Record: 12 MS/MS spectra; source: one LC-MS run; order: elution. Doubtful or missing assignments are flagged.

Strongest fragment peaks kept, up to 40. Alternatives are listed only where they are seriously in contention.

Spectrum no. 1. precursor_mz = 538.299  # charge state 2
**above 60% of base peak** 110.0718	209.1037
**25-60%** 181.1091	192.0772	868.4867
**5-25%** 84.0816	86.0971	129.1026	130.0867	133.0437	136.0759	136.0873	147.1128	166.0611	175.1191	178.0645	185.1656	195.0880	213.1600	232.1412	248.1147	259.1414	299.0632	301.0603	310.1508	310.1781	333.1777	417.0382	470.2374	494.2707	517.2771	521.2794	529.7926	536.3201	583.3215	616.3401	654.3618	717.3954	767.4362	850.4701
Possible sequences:
- AHQRIHTGR: 0.60
Peak identities:
86.0971 → Imm-L/I
110.0718 → Imm-H
175.1191 → y1
181.1091 → a2
209.1037 → b2
232.1412 → y2
494.2707 → y8-NH3++
529.7926 → p-NH3++
583.3215 → y5
850.4701 → y7-NH3

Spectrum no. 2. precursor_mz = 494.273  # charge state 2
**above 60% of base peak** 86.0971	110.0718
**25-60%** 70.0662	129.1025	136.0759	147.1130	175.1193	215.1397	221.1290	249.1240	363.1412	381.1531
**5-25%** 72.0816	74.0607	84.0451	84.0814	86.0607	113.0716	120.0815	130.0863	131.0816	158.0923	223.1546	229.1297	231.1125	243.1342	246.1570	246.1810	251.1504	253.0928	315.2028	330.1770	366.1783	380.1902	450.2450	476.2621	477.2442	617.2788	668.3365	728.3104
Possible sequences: none found

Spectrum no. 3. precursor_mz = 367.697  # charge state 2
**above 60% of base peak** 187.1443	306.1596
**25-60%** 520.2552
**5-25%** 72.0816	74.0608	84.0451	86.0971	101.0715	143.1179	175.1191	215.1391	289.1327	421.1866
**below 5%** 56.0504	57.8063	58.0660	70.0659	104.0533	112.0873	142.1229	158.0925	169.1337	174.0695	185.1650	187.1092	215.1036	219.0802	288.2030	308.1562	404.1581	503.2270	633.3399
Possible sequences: none found

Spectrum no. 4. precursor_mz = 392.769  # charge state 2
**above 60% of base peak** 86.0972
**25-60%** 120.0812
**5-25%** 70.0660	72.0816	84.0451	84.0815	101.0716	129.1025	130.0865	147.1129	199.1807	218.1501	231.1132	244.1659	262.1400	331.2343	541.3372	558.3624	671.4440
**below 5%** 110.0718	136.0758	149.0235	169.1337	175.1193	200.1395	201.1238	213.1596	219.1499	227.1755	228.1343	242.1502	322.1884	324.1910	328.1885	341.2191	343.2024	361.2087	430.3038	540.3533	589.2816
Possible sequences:
- LLQVLAK: 0.95
Molecular formula: C37H69N9O9 | Calculated monoisotopic mass: 783.5218 Da | Bonds covered: 6 of 6 | Order not shown by the fragments: none
Peak identities:
72.0816 → Imm-V
84.0451 → Imm-Q-NH3
84.0815 → Imm-K-NH3
86.0972 → Imm-L/I
101.0716 → Imm-Q
129.1025 → y1-H2O
130.0865 → y1-NH3
147.1129 → y1
199.1807 → a2
200.1395 → y2-H2O
201.1238 → y2-NH3
213.1596 → int VL
218.1501 → y2
227.1755 → b2
228.1343 → int QV
242.1502 → int LQ
331.2343 → y3
341.2191 → int LQV
430.3038 → y4
541.3372 → y5-NH3
558.3624 → y5
671.4440 → y6

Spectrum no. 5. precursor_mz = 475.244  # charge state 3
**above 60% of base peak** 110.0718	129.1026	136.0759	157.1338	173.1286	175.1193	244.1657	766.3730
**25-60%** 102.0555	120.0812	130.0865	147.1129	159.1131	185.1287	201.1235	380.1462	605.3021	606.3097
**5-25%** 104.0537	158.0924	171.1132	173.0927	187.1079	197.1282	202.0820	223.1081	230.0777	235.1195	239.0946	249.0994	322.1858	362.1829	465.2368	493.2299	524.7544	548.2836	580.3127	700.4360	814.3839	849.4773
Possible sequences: unassigned

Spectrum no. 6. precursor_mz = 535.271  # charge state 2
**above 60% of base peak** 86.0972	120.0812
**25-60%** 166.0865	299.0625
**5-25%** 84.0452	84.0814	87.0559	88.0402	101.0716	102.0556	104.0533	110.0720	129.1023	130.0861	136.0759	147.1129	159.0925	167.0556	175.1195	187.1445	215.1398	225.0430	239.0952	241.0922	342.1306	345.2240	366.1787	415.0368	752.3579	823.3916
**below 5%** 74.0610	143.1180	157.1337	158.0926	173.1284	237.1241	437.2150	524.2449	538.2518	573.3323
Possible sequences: not identified

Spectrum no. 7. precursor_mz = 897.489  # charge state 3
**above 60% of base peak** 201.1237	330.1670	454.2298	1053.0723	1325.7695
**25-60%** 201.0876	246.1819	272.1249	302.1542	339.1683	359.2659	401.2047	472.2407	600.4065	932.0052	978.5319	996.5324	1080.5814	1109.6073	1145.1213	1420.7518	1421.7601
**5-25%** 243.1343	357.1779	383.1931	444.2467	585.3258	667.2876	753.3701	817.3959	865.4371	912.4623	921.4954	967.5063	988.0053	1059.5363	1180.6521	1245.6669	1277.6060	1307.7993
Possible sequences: unknown

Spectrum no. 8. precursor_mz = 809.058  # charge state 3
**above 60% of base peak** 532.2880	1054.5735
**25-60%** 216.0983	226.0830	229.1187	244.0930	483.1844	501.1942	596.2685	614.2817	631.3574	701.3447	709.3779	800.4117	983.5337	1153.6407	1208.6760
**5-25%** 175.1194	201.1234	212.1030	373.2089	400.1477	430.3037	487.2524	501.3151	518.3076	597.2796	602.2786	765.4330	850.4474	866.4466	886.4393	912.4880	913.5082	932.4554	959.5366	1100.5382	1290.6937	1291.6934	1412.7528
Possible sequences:
- VEVPNMNPGTFYYLVVDNPEK: 0.90
Molecular formula: C111H165N25O34S | Calculated monoisotopic mass: 2424.1671 Da | Bonds covered: 7 of 20 | Order not shown by the fragments: V1-E2, V3-Y13, P19-K21
Peak identities:
201.1234 → a2
229.1187 → b2
373.2089 → y3
487.2524 → y4
602.2786 → y5
701.3447 → y6
800.4117 → y7
913.5082 → y8

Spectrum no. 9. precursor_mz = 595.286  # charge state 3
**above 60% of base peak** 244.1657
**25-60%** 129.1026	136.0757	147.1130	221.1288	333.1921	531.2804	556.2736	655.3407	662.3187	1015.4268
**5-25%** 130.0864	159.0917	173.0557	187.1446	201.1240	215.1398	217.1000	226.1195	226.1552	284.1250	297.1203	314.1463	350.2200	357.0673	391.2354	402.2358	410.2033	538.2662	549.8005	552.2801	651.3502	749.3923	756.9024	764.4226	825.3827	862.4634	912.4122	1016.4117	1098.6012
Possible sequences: none found

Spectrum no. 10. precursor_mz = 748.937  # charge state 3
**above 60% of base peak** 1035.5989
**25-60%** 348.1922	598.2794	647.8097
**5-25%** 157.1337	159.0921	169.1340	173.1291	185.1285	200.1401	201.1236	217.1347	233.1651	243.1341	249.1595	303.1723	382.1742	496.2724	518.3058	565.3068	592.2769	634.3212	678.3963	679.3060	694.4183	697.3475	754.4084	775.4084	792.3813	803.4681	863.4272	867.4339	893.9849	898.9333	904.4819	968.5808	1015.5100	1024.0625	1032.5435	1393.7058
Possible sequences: not identified

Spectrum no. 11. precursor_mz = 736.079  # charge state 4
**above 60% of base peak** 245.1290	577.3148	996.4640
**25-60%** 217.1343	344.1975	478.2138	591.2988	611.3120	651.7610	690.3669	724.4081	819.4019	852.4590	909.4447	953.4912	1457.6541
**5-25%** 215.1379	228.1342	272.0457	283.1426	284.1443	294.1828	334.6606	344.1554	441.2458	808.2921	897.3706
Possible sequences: unidentified

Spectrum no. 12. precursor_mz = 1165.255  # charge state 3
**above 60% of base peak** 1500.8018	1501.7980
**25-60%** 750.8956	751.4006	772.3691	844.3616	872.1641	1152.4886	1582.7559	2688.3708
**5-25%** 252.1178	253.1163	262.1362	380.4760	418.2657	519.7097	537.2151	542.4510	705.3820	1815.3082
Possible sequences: none found

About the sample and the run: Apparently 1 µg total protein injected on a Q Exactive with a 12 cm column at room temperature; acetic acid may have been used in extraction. The protease used was trypsin. Fragmentation method: HCD.